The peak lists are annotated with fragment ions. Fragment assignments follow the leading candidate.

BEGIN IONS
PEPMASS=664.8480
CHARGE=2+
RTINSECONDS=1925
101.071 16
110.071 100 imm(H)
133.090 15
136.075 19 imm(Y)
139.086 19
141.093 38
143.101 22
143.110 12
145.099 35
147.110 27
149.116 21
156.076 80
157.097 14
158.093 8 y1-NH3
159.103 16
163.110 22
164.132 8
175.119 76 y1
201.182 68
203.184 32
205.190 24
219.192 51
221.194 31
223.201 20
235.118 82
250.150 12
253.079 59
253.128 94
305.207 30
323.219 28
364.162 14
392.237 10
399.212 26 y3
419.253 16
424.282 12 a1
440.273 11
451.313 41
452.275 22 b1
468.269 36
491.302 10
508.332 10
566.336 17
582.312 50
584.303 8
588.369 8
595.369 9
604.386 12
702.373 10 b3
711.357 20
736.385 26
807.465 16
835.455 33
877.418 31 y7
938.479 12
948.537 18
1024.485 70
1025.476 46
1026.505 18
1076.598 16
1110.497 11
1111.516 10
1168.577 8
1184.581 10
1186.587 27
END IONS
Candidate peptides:
1) [iTRAQ8plex]-FSYVESHR [high, 95%]
Mods: an iTRAQ 8-plex tag on the N-terminus
Calculated monoisotopic mass: 1327.6828 Da
Error: -1.0 ppm
Share of listed intensity explained: 17%
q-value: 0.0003
Neutral mass: 1327.681 Da
Order taken from the database: S2-Y3, V4-E5, S6-H7

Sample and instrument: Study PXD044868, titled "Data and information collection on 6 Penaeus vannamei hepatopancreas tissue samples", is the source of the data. The sample is from Penaeus vannamei. The sample: material: hepatopancreas; treatment: white spot syndrome virus infection; time: 12 h post infection. The protease here was trypsin. Note that the instrument was Q Exactive HF.